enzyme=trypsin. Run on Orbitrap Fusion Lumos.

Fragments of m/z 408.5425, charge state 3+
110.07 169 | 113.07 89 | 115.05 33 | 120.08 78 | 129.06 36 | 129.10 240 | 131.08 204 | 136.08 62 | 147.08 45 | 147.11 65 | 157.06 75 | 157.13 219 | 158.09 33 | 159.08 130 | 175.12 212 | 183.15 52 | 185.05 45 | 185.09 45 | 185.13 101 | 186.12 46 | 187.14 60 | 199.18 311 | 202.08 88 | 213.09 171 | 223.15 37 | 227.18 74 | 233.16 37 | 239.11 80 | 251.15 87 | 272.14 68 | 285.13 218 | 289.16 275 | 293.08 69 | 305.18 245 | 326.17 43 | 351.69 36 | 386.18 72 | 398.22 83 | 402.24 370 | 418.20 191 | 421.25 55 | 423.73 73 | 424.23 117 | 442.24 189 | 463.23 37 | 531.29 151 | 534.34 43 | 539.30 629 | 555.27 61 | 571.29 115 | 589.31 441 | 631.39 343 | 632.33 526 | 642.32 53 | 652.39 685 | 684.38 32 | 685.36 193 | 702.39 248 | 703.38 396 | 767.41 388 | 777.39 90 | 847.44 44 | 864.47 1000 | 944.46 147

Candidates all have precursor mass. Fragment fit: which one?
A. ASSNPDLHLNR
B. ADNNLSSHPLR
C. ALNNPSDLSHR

ASSNPDLHLNR (A).

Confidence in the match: 0.99
Identified fragments:
- immonium H, 110.07
- a2, 131.08
- y1-NH3, 158.09
- b2, 159.08
- y1, 175.12
- int PD-CO, 185.09
- int SN, 202.08
- int PD, 213.09
- int LH-CO, 223.15
- int LH, 251.15
- y2-NH3, 272.14
- y2, 289.16
- int PDL, 326.17
- y3, 402.24
- y7-H2O++, 423.73
- y7-NH3++, 424.23
- int PDLH, 463.23
- y4, 539.30
- y5, 652.39
- y6, 767.41
- y7-NH3, 847.44
- y7, 864.47